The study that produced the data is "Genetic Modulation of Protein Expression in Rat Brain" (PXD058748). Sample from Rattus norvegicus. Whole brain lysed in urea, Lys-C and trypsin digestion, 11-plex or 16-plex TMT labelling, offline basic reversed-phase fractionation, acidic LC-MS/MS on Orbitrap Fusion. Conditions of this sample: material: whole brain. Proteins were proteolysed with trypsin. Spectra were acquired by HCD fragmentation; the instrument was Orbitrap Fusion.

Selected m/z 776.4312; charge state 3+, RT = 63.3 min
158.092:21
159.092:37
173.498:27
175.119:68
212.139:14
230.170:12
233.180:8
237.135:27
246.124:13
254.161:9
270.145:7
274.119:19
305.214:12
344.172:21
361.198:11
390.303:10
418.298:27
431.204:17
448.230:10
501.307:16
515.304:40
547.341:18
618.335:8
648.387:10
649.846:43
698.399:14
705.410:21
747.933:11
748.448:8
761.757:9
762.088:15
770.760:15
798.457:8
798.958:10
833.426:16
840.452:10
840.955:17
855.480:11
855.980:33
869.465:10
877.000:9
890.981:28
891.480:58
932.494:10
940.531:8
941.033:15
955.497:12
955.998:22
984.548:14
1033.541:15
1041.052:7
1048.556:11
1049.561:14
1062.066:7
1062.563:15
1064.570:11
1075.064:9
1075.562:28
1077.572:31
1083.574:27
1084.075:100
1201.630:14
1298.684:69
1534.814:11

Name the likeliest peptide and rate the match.
#1 [TMTpro]-LETGAPRPPATVTNAVSWR 0.99

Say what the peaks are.
158.092 -> y1-NH3, 159.092 -> Imm-W, 175.119 -> y1, 246.124 -> int(SW-CO), 254.161 -> int(PR), 270.145 -> int(PAT), 274.119 -> int(SW), 305.214 -> whole tag, 344.172 -> y2-NH3, 361.198 -> y2, 390.303 -> a1, 418.298 -> b1, 431.204 -> y3-NH3, 448.230 -> y3, 515.304 -> b7++, 547.341 -> b2, 618.335 -> y5, 648.387 -> b3, 649.846 -> y12++, 698.399 -> b11++, 705.410 -> b4, 747.933 -> b12++, 770.760 -> precursor-NH3+++, 798.457 -> b13++, 798.958 -> b13++ isotope, 833.426 -> y7, 840.452 -> y16++, 840.955 -> y16++ isotope, 855.480 -> b14++, 932.494 -> y8, 940.531 -> b16++, 941.033 -> b16++ isotope, 955.497 -> y18++, 955.998 -> y18++ isotope, 1033.541 -> y9, 1201.630 -> y11, 1298.684 -> y12, 1534.814 -> y14-NH3